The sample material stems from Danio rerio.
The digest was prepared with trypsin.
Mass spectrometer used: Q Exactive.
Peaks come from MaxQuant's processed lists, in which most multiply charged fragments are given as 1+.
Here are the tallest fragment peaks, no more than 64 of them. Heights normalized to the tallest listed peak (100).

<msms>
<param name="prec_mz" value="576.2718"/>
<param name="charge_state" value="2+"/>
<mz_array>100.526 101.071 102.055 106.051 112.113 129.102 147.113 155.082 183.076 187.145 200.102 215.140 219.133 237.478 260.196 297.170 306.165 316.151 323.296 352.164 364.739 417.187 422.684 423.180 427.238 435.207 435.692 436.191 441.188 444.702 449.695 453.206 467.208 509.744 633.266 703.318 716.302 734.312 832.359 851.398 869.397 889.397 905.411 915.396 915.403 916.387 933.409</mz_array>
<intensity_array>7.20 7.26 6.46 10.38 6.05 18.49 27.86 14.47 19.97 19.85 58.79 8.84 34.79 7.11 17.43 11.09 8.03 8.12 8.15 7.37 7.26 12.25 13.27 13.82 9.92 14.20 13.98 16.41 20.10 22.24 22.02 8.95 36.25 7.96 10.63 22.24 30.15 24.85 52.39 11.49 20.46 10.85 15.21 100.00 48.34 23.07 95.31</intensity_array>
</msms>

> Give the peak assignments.
106.051 y1 | 219.133 y2 | 200.102 b2 | 427.238 b4 | 703.318 b6 | 352.164 b6++ | 832.359 b7 | 933.409 b8 | 467.208 b8++ | 183.076 b2-NH3 | 915.396 b8-H2O | 916.387 b8-NH3 | 905.411 a8 | 187.145 int TI-CO | 215.140 int TI | 101.071 immonium Q | 102.055 immonium E

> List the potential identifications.
AQAREM(+15.99)ETIS
Match confidence: 0.99

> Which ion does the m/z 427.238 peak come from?
m/z 427.238: b4, the first 4 residues (AQAR), charge 1+.

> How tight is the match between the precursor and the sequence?
Theoretical m/z 576.2717; mass error +0.2 ppm.

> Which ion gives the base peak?
What appears at m/z 915.396 is b8-H2O, namely the first 8 residues (AQAREMET), charge 1+ after loss of water.

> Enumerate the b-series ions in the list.
b2, b4, b6, b7 and b8.